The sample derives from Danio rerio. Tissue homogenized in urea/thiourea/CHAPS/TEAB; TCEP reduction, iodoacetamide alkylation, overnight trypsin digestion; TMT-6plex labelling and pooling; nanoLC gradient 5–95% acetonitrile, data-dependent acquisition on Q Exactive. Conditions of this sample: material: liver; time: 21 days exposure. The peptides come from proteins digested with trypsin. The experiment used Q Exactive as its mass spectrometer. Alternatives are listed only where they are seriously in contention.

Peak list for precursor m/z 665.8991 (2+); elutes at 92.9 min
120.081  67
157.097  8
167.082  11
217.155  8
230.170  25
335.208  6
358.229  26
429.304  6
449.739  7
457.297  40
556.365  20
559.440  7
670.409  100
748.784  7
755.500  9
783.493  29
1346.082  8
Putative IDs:
1. [+229.1629]-QVVNIPSFVV | 99%
Mods: a TMT 6/10/11-plex tag on the N-terminus | Calculated monoisotopic mass: 1329.7859 Da | Bond coverage: 6 of 9 | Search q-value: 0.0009 | Species: Danio rerio | Observed mass: 1329.784 Da
Assigned peaks: 670.41 -> b4 | 120.08 -> imm F | 457.30 -> b2 | 783.49 -> b5 | 358.23 -> b1 | 230.17 -> tag ion | 556.37 -> b3 | 755.50 -> a5 | 217.16 -> y2 | 429.30 -> a2